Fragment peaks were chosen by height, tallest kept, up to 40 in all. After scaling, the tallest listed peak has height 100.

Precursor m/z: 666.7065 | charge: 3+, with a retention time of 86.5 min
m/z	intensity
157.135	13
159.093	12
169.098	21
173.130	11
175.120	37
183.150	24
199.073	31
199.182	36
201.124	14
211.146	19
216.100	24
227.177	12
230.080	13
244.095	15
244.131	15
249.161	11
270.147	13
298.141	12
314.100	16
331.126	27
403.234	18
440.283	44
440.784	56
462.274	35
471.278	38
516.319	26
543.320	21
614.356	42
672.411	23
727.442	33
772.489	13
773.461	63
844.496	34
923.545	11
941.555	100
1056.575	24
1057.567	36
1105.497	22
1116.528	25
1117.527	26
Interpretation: KDSLVAISQDPATK[Formyl]IVER (confidence 90%)
Mods: formylation on K14
Monoisotopic mass: 1997.0793 Da
Mass error: +9.2 ppm
Intensity explained: 64%
Stretches of unproven order: K1-D2, S3-V5, S8-Q9, V16-E17
What each peak is:
m/z 941.555: y8+
m/z 773.461: y6+
m/z 614.356: b6+
m/z 471.278: y8++
m/z 175.120: y1+
m/z 1057.567: b10+
m/z 462.274: y8-H2O++
m/z 844.496: y7+
m/z 727.442: b7+
m/z 331.126: int. SQD
m/z 516.319: y4+
m/z 1056.575: y9+
m/z 216.100: int. SQ
m/z 672.411: y5+
m/z 543.320: b5+
m/z 169.098: int. PA
m/z 403.234: y3+
m/z 244.131: b2+
m/z 244.095: int. QD
m/z 201.124: int. SL
m/z 270.147: int. PAT
m/z 173.130: int. SL-CO
m/z 923.545: y8-H2O+

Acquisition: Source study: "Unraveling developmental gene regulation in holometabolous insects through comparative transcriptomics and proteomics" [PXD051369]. This one is from Bombyx mori. The sample: material: whole animal; time: egg, freshly laid (white); stage: egg. Proteolysis: trypsin. MS2 spectra: HCD, acquired on Orbitrap Exploris 480.